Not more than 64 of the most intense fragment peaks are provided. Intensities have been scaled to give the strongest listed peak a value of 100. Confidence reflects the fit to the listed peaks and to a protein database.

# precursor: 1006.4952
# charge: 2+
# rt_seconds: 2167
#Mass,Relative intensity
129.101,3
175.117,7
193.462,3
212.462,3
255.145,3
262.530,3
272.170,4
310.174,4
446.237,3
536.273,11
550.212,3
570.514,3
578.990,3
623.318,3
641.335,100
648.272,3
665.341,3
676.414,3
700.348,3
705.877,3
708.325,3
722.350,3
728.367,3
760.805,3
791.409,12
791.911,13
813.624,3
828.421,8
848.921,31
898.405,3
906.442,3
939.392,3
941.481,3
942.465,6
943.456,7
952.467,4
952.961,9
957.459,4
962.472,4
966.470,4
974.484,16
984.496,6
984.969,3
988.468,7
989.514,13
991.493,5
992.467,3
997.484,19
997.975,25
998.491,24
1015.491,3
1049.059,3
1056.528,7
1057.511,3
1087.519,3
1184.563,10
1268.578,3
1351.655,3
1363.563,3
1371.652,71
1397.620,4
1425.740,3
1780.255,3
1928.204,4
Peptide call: SLDDRLQPPSFDPSGQPR (confidence 0.99)
PTMs: none | Formula: C86H134N26O30 | Calculated mass: 2010.9759 Da | Share of listed intensity explained: 58% | Cleavages seen: 9 of 17 | Measured neutral mass: 2010.976 Da | Order not shown by the fragments: S1-L2, L6-Q7, P9-D12, P13-Q16
Interpreted peaks:
| m/z | ion |
|---|---|
| 175.117 | y1 |
| 255.145 | y2-NH3 |
| 272.170 | y2 |
| 623.318 | y6-H2O |
| 641.335 | y6 |
| 791.409 | y14++ |
| 791.911 | y14++ M+1 |
| 828.421 | b7 |
| 848.921 | y15++ |
| 906.442 | y16++ |
| 997.484 | parent-H2O++ |
| 997.975 | parent-NH3++ |
| 1087.519 | y10 |
| 1184.563 | y11 |
| 1371.652 | b12 |
| 1425.740 | y13 |

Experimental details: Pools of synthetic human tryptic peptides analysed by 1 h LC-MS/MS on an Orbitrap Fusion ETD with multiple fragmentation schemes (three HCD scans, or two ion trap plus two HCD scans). Experimental condition: run type: standard. Tandem mass spectra were obtained by HCD. These are synthetic peptides, not a digest.